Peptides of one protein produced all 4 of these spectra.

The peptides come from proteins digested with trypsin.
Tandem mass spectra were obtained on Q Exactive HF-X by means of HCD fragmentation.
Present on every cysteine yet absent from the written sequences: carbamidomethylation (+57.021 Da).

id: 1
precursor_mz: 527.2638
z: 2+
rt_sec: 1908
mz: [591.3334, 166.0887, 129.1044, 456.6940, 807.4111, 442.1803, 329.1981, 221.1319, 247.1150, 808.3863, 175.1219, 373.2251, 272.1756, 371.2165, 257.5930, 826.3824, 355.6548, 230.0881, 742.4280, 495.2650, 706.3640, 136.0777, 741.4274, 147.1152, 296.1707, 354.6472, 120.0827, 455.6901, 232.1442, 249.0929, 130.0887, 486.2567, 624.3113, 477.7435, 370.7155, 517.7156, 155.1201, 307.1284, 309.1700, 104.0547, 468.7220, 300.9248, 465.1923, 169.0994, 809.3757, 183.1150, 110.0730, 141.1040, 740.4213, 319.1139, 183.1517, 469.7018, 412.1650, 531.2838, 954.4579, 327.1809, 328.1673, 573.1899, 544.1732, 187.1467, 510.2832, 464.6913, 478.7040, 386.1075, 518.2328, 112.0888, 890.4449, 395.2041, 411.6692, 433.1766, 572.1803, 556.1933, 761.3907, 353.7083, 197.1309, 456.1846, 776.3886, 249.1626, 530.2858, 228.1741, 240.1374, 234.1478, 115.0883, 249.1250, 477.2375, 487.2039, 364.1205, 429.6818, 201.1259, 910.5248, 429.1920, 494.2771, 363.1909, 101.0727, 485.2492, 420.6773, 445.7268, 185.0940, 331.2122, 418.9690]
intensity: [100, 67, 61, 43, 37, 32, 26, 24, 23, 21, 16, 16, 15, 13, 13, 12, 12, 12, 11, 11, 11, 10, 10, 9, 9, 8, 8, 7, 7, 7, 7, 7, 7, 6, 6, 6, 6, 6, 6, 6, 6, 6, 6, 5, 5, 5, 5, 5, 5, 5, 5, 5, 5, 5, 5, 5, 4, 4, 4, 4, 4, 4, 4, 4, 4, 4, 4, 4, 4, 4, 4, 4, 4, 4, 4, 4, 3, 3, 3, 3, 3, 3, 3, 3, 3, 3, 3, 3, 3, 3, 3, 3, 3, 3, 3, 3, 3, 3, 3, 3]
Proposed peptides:
1. VM(+15.99)TDPYVGR | 99%
Fragment matches: imm M 104.0547 | imm R-NH3 112.0888 | imm Y 136.0777 | y1 175.1219 | b2-CH4SO 183.1150 | y2 232.1442 | b2 247.1150 | y5++ 296.1707 | y3 331.2122 | M(+15.99)TD internal 364.1205 | y7-H2O++ 395.2041 | y8-H2O++ 468.7220 | y4 494.2771 | precursor-CH4SO++ 495.2650 | y5 591.3334 | y6 706.3640 | y7 807.4111 | y8-CH4SO 890.4449 | y8 954.4579

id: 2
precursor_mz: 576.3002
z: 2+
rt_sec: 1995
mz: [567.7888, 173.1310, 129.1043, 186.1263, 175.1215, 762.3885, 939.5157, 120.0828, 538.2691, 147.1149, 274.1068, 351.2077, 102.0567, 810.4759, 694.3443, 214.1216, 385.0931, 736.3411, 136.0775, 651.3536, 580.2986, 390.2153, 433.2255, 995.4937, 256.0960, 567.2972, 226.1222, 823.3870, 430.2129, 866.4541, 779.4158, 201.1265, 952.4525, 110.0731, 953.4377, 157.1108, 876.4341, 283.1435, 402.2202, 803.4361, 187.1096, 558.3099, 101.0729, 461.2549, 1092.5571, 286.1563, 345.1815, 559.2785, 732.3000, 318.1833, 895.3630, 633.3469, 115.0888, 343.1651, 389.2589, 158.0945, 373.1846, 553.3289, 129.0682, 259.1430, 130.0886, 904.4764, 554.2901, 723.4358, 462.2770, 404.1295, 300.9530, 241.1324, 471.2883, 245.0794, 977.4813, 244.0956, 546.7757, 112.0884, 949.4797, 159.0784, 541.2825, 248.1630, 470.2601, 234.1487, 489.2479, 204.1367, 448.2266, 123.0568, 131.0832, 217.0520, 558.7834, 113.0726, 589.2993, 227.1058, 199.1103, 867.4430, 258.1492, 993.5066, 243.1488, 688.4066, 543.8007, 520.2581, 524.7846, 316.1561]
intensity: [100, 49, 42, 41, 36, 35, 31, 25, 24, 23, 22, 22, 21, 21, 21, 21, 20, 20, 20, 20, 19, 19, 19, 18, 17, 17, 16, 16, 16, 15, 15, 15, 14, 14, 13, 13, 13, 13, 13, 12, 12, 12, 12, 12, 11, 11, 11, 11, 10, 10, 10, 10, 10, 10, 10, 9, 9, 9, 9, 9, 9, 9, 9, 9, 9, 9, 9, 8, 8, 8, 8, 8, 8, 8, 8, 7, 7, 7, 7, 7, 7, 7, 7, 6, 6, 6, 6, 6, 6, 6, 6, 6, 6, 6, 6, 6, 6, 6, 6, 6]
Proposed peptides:
1. REFSLENTR | 99%
Fragment matches: imm E 102.0567 | imm R-NH3 112.0884 | imm F 120.0828 | y1-H2O 157.1108 | y1-NH3 158.0945 | y1 175.1215 | y2-NH3 259.1430 | b2 286.1563 | y3-NH3 373.1846 | y3 390.2153 | b3 433.2255 | b8++ 489.2479 | b4 520.2581 | precursor-H2O++ 567.2972 | precursor-NH3++ 567.7888 | b5 633.3469 | b6 762.3885 | y7 866.4541 | b7 876.4341 | b8 977.4813 | y8 995.4937
Probable second peptide in the scan: REFFNETDEAVNKK (3+, m/z 576.29): y1 147.1149 | y3 389.2589 | b4 580.2986 | y6 688.4066 | b5 694.3443 | y7 803.4361 | b6 823.3870

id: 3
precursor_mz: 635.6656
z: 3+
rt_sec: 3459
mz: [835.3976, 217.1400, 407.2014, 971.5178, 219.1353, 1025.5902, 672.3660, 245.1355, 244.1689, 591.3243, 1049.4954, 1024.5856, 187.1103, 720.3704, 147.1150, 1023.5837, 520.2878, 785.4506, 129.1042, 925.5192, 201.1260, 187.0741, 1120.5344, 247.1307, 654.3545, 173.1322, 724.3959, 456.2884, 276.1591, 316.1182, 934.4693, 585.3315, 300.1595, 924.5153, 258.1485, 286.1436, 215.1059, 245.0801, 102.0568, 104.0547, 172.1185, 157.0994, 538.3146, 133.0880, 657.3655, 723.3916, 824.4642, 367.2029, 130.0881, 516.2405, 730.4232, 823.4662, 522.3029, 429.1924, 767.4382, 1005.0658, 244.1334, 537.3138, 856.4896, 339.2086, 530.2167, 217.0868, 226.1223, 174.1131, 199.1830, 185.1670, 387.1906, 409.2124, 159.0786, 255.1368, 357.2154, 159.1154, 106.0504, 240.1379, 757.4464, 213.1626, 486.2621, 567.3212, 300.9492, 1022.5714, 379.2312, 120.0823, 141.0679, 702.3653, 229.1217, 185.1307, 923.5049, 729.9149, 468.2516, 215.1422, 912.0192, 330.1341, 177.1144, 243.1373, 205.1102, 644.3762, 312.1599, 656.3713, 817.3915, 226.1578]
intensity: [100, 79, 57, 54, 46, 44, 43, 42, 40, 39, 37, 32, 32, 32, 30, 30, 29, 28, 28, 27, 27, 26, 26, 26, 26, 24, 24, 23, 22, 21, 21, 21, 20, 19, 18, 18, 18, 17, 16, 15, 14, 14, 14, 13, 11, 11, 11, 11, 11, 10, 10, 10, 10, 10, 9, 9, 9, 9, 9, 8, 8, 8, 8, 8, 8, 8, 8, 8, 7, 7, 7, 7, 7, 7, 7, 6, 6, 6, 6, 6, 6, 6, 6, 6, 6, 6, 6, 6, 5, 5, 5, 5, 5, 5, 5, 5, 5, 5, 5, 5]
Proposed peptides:
1. DKLVESIADVDEAIMEK | 99%
Fragment matches: imm E 102.0568 | imm M 104.0547 | y1-H2O 129.1042 | y1-NH3 130.0881 | y1 147.1150 | AD-CO internal 159.0786 | SI-CO internal 173.1322 | IA internal 185.1307 | LV-CO internal 185.1670 | AD internal 187.0741 | DV-CO internal 187.1103 | SI internal 201.1260 | LV internal 213.1626 | DV internal 215.1059 | ES internal 217.0868 | IM-CO internal 217.1400 | b2-H2O 226.1223 | VE internal 229.1217 | b2 244.1334 | DE internal 245.0801 | IM internal 245.1355 | y2-H2O 258.1485 | y2 276.1591 | ADV internal 286.1436 | IAD internal 300.1595 | DEA internal 316.1182 | DVD internal 330.1341 | b3-H2O 339.2086 | b3 357.2154 | SIAD internal 387.1906 | y3 407.2014 | b4 456.2884 | b9++ 486.2621 | y4 520.2878 | b5-H2O 567.3212 | b5 585.3315 | y5 591.3243 | b6-H2O 654.3545 | b6 672.3660 | y6-H2O 702.3653 | y6 720.3704 | b7-H2O 767.4382 | b7 785.4506 | y7-H2O 817.3915 | y7 835.3976 | b8 856.4896 | y8 934.4693 | b9 971.5178 | y9 1049.4954 | y10 1120.5344

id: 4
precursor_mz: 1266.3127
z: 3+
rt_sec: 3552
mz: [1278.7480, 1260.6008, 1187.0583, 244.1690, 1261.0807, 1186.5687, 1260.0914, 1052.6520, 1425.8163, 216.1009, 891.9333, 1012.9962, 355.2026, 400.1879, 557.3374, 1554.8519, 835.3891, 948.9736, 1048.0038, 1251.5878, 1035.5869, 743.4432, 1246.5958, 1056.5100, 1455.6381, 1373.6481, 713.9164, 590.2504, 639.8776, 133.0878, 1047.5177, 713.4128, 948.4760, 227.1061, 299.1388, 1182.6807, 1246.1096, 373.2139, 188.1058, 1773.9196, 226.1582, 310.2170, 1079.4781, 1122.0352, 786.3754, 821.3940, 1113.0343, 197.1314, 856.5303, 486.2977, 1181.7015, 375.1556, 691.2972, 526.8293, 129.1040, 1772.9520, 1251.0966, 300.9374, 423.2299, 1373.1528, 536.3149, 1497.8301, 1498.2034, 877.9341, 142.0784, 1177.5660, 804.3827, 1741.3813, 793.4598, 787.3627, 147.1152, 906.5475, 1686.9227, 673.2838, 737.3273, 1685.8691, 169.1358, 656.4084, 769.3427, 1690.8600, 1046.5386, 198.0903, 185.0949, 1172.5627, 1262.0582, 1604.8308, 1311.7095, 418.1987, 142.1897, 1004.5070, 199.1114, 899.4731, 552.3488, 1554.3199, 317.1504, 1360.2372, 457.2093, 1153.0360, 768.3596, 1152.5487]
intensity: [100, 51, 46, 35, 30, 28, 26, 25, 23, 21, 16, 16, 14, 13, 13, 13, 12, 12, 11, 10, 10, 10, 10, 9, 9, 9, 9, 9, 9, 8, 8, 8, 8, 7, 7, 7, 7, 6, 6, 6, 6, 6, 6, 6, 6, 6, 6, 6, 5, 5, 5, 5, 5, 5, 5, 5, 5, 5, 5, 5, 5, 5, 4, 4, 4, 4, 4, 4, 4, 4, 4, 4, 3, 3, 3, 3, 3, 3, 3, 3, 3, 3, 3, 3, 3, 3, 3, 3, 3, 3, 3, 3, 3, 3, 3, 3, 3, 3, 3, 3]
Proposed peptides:
1. NTTTGDTLCDEKHPVILESMEFPEPVISVAIEPK | 99%
Fragment matches: y1-H2O 129.1040 | y1 147.1152 | PV-CO internal 169.1358 | a2 188.1058 | PV internal 197.1314 | b2-H2O 198.0903 | PE-CO internal 199.1114 | b2 216.1009 | y2-H2O 226.1582 | PE internal 227.1061 | y2 244.1690 | b3-H2O 299.1388 | PVI internal 310.2170 | b3 317.1504 | y3-H2O 355.2026 | y3 373.2139 | TTGD internal 375.1556 | b4-H2O 400.1879 | b4 418.1987 | PEPV internal 423.2299 | b5-H2O 457.2093 | y4 486.2977 | y10++ 526.8293 | PEPVI internal 536.3149 | PVILE internal 552.3488 | y5 557.3374 | b6 590.2504 | y12++ 639.8776 | y6 656.4084 | b7-H2O 673.2838 | b7 691.2972 | y13++ 713.4128 | y13++ 13C 713.9164 | b13++ 737.3273 | y7 743.4432 | b8-H2O 786.3754 | b8-NH3 787.3627 | b8 804.3827 | b15++ 835.3891 | y8 856.5303 | b16++ 891.9333 | b17++ 948.4760 | b17++ 13C 948.9736 | b18++ 1012.9962 | b19-H2O++ 1047.5177 | b19-NH3++ 1048.0038 | y10 1052.6520 | b19++ 1056.5100 | b20-H2O++ 1113.0343 | b20++ 1122.0352 | y11 1181.7015 | b22-H2O++ 1251.0966 | b22-NH3++ 1251.5878 | b22++ 1260.0914 | b22++ 13C 1260.6008 | y12 1278.7480 | b24++ 1373.1528 | b24++ 13C 1373.6481 | y13 1425.8163 | b13-H2O 1455.6381 | y14 1554.8519 | y16 1772.9520

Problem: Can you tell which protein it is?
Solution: Elongation factor G (fusA, A0A1D2JVD7, Brochothrix thermosphacta).

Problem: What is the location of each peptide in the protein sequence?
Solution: REFSLENTR (3-11), DKLVESIADVDEAIMEK (212-228), VMTDPYVGR (314-322), NTTTGDTLCDEKHPVILESMEFPEPVISVAIEPK (380-413).

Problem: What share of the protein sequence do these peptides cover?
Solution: Sequence coverage: 69/691 residues, 10%.